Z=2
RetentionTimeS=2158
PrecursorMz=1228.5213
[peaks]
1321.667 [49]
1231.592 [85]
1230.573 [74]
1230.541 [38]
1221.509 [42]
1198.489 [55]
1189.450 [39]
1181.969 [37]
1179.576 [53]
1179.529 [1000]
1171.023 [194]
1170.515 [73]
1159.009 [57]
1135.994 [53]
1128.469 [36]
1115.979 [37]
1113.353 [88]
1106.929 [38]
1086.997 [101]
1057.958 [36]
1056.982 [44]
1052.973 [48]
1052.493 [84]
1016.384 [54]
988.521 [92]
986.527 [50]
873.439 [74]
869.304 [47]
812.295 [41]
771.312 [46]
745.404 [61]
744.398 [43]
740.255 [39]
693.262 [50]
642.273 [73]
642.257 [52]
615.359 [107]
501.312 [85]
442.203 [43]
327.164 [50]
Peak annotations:
- 501.312: y4
- 615.359: y5
- 744.398: y6
- 873.439: y7
- 986.527: y8
- 1230.573: y10
- 740.255: b6
- 869.304: b7
- 1113.353: b9
- 1106.929: b18^2
- 642.273: b6-H3PO4
- 771.312: b7-H3PO4
- 1128.469: b10-H3PO4
- 1057.958: b18-H3PO4^2
- 1179.529: p-H3PO4^2
Ranked matches:
#1 ADS[Phospho]EKEEEDIEDIEENTRPK	0.99
Mods: phosphorylation on S3
Formula: C96H155N26O47P
Calculated mass: 2455.0276 Da
Precursor error: +0.2 ppm
Explained intensity: 55%
Backbone bonds with an ion: 10 of 19
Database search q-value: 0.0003
Neutral mass: 2455.028 Da
Termini: one end was not made by the enzyme

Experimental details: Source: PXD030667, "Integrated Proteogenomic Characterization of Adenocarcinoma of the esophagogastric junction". The sample was prepared from Homo sapiens. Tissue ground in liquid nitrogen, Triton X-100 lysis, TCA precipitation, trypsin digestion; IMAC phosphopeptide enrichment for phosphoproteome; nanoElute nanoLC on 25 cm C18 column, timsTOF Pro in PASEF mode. Proteins were digested with trypsin.